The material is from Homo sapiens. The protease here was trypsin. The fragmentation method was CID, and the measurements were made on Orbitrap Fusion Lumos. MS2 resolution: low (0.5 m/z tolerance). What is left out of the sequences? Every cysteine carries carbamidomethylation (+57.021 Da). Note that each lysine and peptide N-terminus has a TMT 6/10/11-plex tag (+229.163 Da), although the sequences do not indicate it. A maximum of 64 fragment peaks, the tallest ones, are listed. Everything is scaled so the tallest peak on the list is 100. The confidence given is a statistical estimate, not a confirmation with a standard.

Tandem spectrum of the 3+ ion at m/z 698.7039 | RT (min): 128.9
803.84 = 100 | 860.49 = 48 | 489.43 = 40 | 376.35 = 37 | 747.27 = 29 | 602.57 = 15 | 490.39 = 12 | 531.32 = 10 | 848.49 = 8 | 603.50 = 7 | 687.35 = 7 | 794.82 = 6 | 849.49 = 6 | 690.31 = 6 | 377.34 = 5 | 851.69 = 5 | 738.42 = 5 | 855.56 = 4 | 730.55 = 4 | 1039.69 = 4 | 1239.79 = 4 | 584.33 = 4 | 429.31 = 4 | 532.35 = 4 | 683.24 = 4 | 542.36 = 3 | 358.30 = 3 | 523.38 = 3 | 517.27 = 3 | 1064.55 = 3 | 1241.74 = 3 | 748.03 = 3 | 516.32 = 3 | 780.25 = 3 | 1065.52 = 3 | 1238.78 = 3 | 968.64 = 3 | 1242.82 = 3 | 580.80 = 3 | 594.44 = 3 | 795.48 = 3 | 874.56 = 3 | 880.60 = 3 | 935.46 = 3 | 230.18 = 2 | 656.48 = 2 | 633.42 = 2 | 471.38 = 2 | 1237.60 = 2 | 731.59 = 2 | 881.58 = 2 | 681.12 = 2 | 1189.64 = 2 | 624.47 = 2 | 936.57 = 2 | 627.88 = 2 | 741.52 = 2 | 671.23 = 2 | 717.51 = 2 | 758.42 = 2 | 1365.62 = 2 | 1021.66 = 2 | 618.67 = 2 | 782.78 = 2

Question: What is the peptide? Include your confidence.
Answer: DWPGYSEGDQQLLK
P(correct): 0.99
Next best: none close

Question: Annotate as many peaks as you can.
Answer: y_1-H2O at 358.30 | y_1 at 376.35 | y_1 M+1 at 377.34 | y_2-H2O at 471.38 | y_2 at 489.43 | y_2 M+1 at 490.39 | b_2 at 531.32 | b_2 M+1 at 532.35 | y_3 at 602.57 | y_3 M+1 at 603.50 | y_4 at 730.55 | y_4 M+1 at 731.59 | b_11++ at 747.27 | b_12++ at 803.84 | b_5 at 848.49 | b_6 at 935.46 | b_7 at 1064.55

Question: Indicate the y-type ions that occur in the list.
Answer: y1, y2, y3 and y4.